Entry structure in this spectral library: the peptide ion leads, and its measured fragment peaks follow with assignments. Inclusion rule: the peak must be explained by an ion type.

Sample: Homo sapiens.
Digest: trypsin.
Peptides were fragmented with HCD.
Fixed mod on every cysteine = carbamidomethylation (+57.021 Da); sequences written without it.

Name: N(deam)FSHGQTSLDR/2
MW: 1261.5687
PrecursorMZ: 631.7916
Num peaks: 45
110.071 23 immonium H
120.081 2 immonium F
175.119 26 y1
195.088 3 int(HG)
197.104 5 int(SH-CO)
207.087 2 int(SH-H2O)
225.098 12 int(SH)
235.107 24 a2
263.102 10 b2
273.118 3 y2-NH3
282.118 2 int(SHG)
290.145 4 y2
332.124 1 b3-H2O
350.132 2 b3
403.228 3 y3
448.221 2 y8-H2O(2+)
448.716 2 y8-NH3(2+)
457.227 62 y8(2+)
459.197 10 a4
469.182 8 b4-H2O
487.193 12 b4
490.261 8 y4
491.737 5 y9-H2O(2+)
500.744 37 y9(2+)
516.216 1 a5
544.212 6 b5
565.271 3 y10-H2O(2+)
574.279 17 y10(2+)
591.309 16 y5
622.786 15 p-H2O(2+)
623.282 24 p-NH3(2+)
672.273 7 b6
701.356 1 y6-H2O
702.346 2 y6-NH3
719.367 15 y6
755.310 1 b7-H2O
758.376 2 y7-H2O
759.366 4 y7-NH3
773.318 2 b7
776.388 100 y7
913.447 18 y8
973.434 1 b9
982.469 2 y9-H2O
1000.479 15 y9
1088.464 7 b10
ID confidence: near certain

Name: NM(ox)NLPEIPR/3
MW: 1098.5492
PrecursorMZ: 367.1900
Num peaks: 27
112.088 3 immonium R-NH3
157.109 3 y1-H2O
158.093 8 y1-NH3
175.119 60 y1
198.088 6 b2-CH4SO
199.108 6 int(PE-CO)
227.103 14 int(PE)
245.059 9 b2-NH3
254.162 7 y2-H2O
255.145 26 y2-NH3
262.086 56 b2
272.172 100 y2
297.174 4 y5-H2O(2+)
306.180 5 y5(2+)
312.131 15 b3-CH4SO
358.116 4 b3-H2O
359.102 8 b3-NH3
375.170 3 int(M(ox)NL)
376.129 45 b3
385.256 39 y3
425.216 7 b4-CH4SO
461.219 13 a4
472.187 7 b4-NH3
489.214 46 b4
496.289 34 y4-H2O
514.299 32 y4
611.352 12 y5
ID confidence: near certain